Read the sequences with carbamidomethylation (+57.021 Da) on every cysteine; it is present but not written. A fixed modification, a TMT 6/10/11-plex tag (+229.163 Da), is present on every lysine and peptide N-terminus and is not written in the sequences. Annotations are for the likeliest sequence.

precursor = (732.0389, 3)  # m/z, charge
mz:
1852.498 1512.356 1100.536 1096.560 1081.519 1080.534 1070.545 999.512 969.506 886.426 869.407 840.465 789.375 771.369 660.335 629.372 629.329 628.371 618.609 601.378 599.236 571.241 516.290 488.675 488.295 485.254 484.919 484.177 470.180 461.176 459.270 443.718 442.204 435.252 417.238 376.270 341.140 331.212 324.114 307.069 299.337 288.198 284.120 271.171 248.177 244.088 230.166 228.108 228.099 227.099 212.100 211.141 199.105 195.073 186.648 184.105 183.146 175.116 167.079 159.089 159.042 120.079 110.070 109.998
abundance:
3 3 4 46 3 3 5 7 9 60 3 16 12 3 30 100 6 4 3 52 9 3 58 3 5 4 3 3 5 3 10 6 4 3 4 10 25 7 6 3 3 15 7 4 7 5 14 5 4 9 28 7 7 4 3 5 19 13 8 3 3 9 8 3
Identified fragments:
imm(W) 159.089
y1 175.116
int. LP-CO 183.146
int. PN-CO 184.105
int. EP-CO 199.105
int. LP 211.141
int. PN 212.100
int. EP 227.099
intact tag 230.166
int. NE 244.088
y2-NH3 271.171
int. PEG 284.120
y2 288.198
b1 331.212
int. PNE 341.140
y3 417.238
y7^2+ 443.718
b2 459.270
int. PNEE 470.180
a3 488.295
b3 516.290
int. PEGWE 599.236
a4 601.378
b4 629.372
y5 660.335
y6-H2O 771.369
y6 789.375
b6 840.465
y7-NH3 869.407
y7 886.426
b7 969.506
y8 999.512
b8-H2O 1080.534
b8-NH3 1081.519
y9 1096.560
Leading candidate: TQGLPNEEPLPEGWEIR [99%]
Calculated monoisotopic mass: 2193.1269 Da
Intensity explained: 83%
Backbone bonds with an ion: 14 of 16
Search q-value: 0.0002
Protein match: NEDD4-like E3 ubiquitin-protein ligase WWP1 (Wwp1, Q8BZZ3)
Location: 485-501
Taxon: Mus musculus
Neutral mass: 2193.095 Da

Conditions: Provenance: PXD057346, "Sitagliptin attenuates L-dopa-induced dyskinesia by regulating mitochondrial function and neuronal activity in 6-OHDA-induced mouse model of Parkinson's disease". Source organism: Mus musculus. Conditions of this sample: run type: fraction series; material: striatum; mixed conditions: vehicle + L-dopa and sitagliptin + L-dopa; fraction: fraction 05. Protein cleavage by trypsin. Acquired on Orbitrap Exploris 240 with HCD.